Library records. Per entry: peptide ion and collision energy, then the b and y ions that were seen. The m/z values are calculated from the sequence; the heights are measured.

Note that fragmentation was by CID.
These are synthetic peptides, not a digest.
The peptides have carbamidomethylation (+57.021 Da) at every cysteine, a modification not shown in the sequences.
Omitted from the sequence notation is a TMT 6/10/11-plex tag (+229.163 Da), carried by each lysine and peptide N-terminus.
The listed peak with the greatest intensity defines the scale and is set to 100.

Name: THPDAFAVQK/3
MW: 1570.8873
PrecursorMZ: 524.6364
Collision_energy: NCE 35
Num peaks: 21
252.671 3 y2 2+
302.205 6 y3 2+
340.682 8 b4 2+
376.276 47 y1
411.258 2 y5 2+
449.735 40 b6 2+
468.277 13 b2
485.253 100 b7 2+
504.334 63 y2
534.787 30 b8 2+
552.816 11 y8 2+
598.817 27 b9 2+
603.403 29 y3
674.440 13 y4
680.357 1 b4
751.394 3 b5
821.508 2 y5
892.545 3 y6
898.462 3 b6
969.499 4 b7
1068.568 2 b8

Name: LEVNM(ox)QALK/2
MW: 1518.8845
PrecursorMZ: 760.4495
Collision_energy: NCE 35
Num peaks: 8
376.276 100 y1
472.297 100 b2
489.360 50 y2
571.365 50 b3
685.408 50 b4
1048.602 50 y7
1144.623 100 b8
1177.645 50 y8

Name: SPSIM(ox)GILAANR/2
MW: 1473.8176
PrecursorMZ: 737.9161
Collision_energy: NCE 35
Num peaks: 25
289.162 25 y2
317.202 78 b1
329.206 10 y6 2+
360.199 7 y3
414.255 5 b2
431.236 12 y4
487.776 7 y9 2+
501.287 10 b3
531.292 8 y10 2+
544.320 25 y5
579.819 31 y11 2+
614.371 32 b4
657.404 7 y6
714.426 36 y7
761.406 14 b5
818.428 12 b6
861.461 15 y8
931.512 22 b7
974.545 5 y9
1044.596 25 b8
1061.577 5 y10
1115.633 22 b9
1158.630 100 y11
1186.670 8 b10
1300.713 14 b11

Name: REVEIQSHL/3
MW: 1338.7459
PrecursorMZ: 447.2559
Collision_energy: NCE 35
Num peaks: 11
258.161 5 b2 2+
269.161 5 y2
356.193 5 y3
372.216 7 b4 2+
428.758 2 b5 2+
484.251 2 y4
492.787 21 b6 2+
536.303 100 b7 2+
597.336 12 y5
604.833 60 b8 2+
614.382 17 b3

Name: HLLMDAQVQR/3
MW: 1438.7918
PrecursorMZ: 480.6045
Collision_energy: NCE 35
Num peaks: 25
175.119 8 y1
184.118 1 b1 2+
240.660 10 b2 2+
297.202 43 b3 2+
301.174 9 y5 2+
303.178 17 y2
358.688 9 y6 2+
362.723 26 b4 2+
367.229 43 b1
402.246 39 y3
420.236 100 b5 2+
424.208 40 y7 2+
455.755 49 b6 2+
519.784 49 b7 2+
530.305 42 y4
537.292 3 y9 2+
569.318 27 b8 2+
593.397 71 b3
601.342 28 y5
633.347 16 b9 2+
716.369 56 y6
724.438 8 b4
839.465 3 b5
847.409 34 y7
910.502 3 b6

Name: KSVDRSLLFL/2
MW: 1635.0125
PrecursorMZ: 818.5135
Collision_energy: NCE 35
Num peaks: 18
279.170 2 y2
522.832 15 b5 2+
566.348 10 b6 2+
587.428 15 b1
592.370 1 y5
622.890 29 b7 2+
674.460 5 b2
679.432 64 b8 2+
748.472 93 y6
752.966 86 b9 2+
773.529 5 b3
863.499 4 y7
888.555 100 b4
962.567 3 y8
1044.657 1 b5
1049.599 17 y9
1244.773 3 b7
1357.857 5 b8

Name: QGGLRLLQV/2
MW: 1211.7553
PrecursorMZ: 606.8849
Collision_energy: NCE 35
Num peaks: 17
246.145 2 y2
358.229 20 b1
359.229 4 y3
371.253 16 y6 2+
415.250 5 b2
427.774 7 b6 2+
428.274 4 y8 2+
472.272 9 b3
484.316 27 b7 2+
548.345 100 b8 2+
585.356 16 b4
628.414 4 y5
741.457 5 b5
798.520 5 y7
854.541 2 b6
855.541 38 y8
967.625 9 b7

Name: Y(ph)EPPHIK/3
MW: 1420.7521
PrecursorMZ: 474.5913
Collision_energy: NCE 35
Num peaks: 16
188.642 1 y1 2+
245.184 1 y2 2+
313.713 34 y3 2+
362.239 19 y4 2+
376.276 100 y1
410.766 88 y5 2+
467.207 46 b5 2+
489.360 92 y2
523.749 8 b6 2+
602.242 71 b2
626.419 23 y3
699.295 28 b3
723.471 3 y4
796.348 9 b4
820.524 2 y5
933.407 2 b5

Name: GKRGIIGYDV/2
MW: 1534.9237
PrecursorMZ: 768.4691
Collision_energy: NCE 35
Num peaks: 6
485.832 3 b5 2+
542.374 3 b6 2+
570.885 2 b7 2+
652.416 4 b8 2+
709.930 100 b9 2+
736.388 2 y7

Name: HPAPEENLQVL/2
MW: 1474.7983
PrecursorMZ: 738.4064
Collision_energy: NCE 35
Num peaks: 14
367.229 6 b1
502.754 3 b7 2+
535.319 11 b3
559.296 13 b8 2+
623.325 88 b9 2+
672.859 100 b10 2+
715.398 1 y6
761.414 1 b5
890.457 3 b6
941.494 5 y8
1004.500 2 b7
1109.584 5 y10
1117.584 5 b8
1245.642 1 b9

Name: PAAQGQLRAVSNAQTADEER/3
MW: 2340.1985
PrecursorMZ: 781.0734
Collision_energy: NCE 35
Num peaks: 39
304.162 17 y2
327.223 1 b1
398.260 8 b2
433.204 27 y3
469.297 7 b3
526.314 9 b8 2+
548.231 3 y4
561.833 4 b9 2+
597.356 10 b4
611.367 6 b10 2+
619.268 4 y5
645.800 1 y12 2+
654.377 7 b5
711.904 13 b12 2+
720.316 8 y6
723.850 4 y13 2+
747.423 9 b13 2+
782.436 2 b6
811.452 19 b14 2+
844.422 2 y15 2+
848.374 4 y7
861.976 9 b15 2+
872.932 8 y16 2+
895.520 5 b7
897.495 10 b16 2+
919.412 7 y8
936.962 5 y17 2+
955.008 100 b17 2+
972.480 12 y18 2+
1007.999 8 y19 2+
1019.529 55 b18 2+
1033.454 3 y9
1084.051 38 b19 2+
1120.487 7 y10
1122.658 1 b9
1219.555 3 y11
1221.727 2 b10
1290.592 6 y12
1493.839 1 b13

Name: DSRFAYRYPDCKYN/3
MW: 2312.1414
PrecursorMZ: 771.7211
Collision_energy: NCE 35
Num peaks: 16
345.197 21 b1
563.304 18 b7 2+
588.330 4 b3
653.382 7 y3
693.362 7 b9 2+
735.399 18 b4
750.875 100 b10 2+
754.364 25 y9 2+
789.882 7 y10 2+
813.413 68 y4
863.416 7 y11 2+
928.440 4 y5
984.983 39 y13 2+
1009.520 7 b12 2+
1025.492 18 y6
1188.556 7 y7

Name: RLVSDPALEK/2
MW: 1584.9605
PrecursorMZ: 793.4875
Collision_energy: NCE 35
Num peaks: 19
376.276 11 y1
386.271 4 b1
400.745 1 b5 2+
499.355 1 b2
505.318 4 y2
598.424 3 b3
605.853 1 b9 2+
618.402 3 y3
685.456 3 b4
689.440 1 y4
786.492 88 y5
800.483 100 b5
901.519 1 y6
968.573 1 b7
988.551 1 y7
1081.657 2 b8
1087.620 1 y8
1200.704 3 y9
1210.699 7 b9